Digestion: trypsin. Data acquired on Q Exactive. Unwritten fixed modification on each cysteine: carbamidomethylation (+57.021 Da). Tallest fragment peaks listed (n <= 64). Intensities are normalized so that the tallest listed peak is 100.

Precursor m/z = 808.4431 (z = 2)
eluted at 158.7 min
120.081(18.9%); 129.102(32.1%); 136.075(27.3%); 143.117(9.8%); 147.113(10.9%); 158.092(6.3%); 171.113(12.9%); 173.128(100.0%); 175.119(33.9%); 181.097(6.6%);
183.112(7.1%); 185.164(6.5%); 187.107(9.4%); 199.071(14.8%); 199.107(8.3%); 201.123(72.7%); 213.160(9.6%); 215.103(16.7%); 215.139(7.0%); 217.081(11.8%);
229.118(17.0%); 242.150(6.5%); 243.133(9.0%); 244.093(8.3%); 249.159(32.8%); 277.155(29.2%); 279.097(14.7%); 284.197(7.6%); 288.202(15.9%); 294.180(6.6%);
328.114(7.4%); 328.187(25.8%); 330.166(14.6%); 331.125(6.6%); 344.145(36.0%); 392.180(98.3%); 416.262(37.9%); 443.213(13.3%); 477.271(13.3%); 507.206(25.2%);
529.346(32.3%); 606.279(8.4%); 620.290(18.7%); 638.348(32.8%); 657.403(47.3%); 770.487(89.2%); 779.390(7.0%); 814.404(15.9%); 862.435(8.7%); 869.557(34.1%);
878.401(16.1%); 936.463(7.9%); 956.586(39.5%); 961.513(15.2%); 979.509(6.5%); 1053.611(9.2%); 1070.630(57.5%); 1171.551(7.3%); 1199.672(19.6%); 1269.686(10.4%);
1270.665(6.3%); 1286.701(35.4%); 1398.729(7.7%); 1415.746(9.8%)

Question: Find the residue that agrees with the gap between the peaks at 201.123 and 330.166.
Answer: Gap of 129.043 observed, consistent with residue mass 129.043 for glutamate (E).

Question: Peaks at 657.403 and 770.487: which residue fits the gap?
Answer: The separation is 113.084, consistent with leucine or isoleucine (L/I) at residue mass 113.084.

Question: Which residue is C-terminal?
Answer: Arginine [R].

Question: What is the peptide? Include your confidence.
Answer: SLESENSVLQIQIR
Est. probability: 90%
Competing matches: none

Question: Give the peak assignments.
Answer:
y1-NH3: 158.092
a2: 173.128
y1: 175.119
b2-H2O: 183.112
int. VL-CO: 185.164
int. SV: 187.107
int. ES-H2O: 199.071
b2: 201.123
int. VL: 213.160
int. LE-CO: 215.139
int. ES: 217.081
int. LQ: 242.150
int. LE: 243.133
int. EN: 244.093
y2: 288.202
b3: 330.166
int. SEN: 331.125
y3: 416.262
y4: 529.346
y5: 657.403
y6: 770.487
y7: 869.557
y8: 956.586
y9-NH3: 1053.611
y9: 1070.630
y10: 1199.672
y11-NH3: 1269.686
y11: 1286.701
y12-NH3: 1398.729
y12: 1415.746

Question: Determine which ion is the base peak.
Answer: Assignment for m/z 173.128: a2, i.e. the first 2 residues (SL), charge 1+, minus CO.

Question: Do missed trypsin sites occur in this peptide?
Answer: None present.